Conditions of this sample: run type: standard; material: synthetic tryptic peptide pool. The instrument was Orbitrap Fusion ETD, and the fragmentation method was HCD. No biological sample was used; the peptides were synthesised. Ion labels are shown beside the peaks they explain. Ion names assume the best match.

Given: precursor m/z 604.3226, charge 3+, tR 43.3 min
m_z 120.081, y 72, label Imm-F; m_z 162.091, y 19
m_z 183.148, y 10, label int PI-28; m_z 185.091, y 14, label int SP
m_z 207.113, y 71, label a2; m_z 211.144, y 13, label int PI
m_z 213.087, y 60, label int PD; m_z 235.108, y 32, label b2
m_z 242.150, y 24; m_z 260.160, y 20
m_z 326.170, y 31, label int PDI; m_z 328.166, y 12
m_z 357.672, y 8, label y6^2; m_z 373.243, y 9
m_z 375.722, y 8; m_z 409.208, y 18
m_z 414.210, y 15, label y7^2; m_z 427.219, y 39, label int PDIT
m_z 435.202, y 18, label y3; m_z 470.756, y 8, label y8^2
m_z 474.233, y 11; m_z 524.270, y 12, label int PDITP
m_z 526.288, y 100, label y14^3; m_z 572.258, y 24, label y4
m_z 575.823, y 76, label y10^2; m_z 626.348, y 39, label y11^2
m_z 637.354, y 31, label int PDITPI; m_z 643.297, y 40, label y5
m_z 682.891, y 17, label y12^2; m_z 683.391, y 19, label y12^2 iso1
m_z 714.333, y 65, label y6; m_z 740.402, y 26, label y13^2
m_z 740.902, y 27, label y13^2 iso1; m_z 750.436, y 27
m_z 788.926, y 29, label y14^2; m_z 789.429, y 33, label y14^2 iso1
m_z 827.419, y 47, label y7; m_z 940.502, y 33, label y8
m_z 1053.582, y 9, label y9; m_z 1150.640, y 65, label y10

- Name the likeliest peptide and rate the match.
  FSPDITPIILAAHC[Carbamidomethyl]QK 99%